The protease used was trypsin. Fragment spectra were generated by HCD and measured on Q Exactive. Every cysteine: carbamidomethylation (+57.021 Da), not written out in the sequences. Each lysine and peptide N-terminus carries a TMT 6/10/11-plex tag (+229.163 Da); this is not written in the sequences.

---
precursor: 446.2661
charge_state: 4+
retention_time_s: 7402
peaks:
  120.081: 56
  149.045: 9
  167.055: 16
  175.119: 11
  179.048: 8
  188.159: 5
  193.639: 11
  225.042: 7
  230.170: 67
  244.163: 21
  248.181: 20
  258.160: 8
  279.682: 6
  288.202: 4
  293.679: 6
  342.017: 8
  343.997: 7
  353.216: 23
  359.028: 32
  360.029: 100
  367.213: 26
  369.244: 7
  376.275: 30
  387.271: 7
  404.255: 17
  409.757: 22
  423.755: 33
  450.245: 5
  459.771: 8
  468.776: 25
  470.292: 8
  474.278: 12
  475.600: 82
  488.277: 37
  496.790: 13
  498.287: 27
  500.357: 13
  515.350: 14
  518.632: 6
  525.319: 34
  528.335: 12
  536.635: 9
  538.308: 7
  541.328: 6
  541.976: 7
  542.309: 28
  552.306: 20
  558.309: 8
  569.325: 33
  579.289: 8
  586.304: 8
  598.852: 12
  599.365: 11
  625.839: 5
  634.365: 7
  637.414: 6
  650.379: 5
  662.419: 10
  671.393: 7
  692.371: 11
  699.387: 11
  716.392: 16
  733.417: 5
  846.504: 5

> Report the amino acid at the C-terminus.
Lysine, K.

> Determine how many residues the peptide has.
10 amino acid residues.

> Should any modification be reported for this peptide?
Nope.

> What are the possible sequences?
1. REAFLEQFRK - 99%

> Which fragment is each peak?
y1 = 376.275, y4++ = 404.255, y5++ = 468.776, y6++ = 525.319, y7++ = 598.852, y8++ = 634.365, b1++ = 193.639, b2++ = 258.160, b3++ = 293.679, b4 = 733.417, b4++ = 367.213, b5 = 846.504, b5++ = 423.755, b6++ = 488.277, b7++ = 552.306, b8++ = 625.839, y2-NH3 = 515.350, y3-NH3 = 662.419, y5-H2O++ = 459.771, b2-NH3 = 498.287, b3-NH3 = 569.325, b4-NH3 = 716.392, immonium F = 120.081, tag ion = 230.170

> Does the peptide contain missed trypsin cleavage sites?
Missed after R1 and R9; count 2.

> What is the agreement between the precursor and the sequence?
Calculation gives m/z 446.2661, hence an error of 0.0 ppm.

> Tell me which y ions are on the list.
y1, y4, y5, y6, y7 and y8.